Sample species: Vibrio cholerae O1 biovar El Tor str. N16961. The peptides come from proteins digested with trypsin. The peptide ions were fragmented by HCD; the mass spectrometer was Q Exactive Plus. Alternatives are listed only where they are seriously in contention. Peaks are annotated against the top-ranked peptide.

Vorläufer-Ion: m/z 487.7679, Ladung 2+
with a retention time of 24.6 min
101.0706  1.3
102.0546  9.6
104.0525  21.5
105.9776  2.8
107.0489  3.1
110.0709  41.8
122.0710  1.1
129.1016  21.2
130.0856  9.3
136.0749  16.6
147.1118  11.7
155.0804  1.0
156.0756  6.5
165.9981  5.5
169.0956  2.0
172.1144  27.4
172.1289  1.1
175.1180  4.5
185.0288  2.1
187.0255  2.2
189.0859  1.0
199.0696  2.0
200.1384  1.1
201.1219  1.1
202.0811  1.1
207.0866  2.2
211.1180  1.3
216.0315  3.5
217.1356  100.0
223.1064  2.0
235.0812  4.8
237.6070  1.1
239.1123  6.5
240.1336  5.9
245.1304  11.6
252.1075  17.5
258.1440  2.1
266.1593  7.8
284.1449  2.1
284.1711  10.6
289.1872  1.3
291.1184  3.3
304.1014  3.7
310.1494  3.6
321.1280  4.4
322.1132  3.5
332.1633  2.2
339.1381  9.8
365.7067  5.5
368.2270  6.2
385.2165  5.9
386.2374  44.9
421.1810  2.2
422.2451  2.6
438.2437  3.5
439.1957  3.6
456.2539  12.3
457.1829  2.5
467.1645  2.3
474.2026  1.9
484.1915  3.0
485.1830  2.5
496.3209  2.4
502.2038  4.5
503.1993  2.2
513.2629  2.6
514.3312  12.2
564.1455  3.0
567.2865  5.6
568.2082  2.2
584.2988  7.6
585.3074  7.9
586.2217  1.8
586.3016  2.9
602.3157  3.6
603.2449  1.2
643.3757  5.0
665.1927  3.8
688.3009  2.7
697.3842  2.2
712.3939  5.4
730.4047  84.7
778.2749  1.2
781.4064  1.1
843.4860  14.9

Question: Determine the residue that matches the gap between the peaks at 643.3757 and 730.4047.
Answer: The interval measures 87.0290 and matches serine (S), residue mass 87.0320.

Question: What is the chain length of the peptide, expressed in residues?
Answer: Peptide length = 9 residues.

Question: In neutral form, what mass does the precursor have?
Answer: M = (m/z − 1.00728) × 2 = 973.521 Da.

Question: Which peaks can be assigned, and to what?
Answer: 147.11: y1, 289.19: y3, 386.24: y4, 514.33: y5, 643.38: y6, 730.40: y7, 365.71: y7²⁺, 843.49: y8, 422.25: y8²⁺, 245.13: b2, 332.16: b3, 129.10: y1-H2O, 130.09: y1-NH3, 200.14: y2-H2O, 201.12: y2-NH3, 368.23: y4-H2O, 712.39: y7-H2O, 217.14: a2, 169.10: int. PA, 240.13: int. PAA, 258.14: int. EK, 102.05: Imm-E, 104.05: Imm-M

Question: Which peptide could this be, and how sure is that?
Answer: MISEKPAAK
Match probability: 99%
Also possible: none in contention